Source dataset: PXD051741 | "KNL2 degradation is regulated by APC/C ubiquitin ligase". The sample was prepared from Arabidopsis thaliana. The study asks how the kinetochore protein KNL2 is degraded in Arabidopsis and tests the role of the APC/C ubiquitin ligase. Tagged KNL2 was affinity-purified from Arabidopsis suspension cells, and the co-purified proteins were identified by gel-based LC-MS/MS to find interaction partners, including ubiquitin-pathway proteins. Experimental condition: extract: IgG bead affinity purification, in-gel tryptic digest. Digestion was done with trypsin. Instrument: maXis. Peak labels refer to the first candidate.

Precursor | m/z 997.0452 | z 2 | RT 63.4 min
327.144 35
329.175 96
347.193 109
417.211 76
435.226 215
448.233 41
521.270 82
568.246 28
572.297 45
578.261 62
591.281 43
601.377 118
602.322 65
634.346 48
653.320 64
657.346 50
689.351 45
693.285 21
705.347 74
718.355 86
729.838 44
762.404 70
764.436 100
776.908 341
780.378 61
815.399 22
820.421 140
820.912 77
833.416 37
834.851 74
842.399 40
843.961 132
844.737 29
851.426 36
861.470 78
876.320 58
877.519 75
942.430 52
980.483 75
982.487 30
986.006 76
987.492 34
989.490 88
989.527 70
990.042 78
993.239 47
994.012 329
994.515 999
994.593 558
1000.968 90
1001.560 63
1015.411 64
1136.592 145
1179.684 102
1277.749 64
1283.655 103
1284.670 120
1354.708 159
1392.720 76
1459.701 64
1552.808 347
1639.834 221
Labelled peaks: 601.377 is y5, 764.436 is y6 +Y, 877.519 is y7 +L, 417.211 is b4, 1392.720 is b14
Best candidate: M(ox)VLGGSGVGQITLYPILMK - weak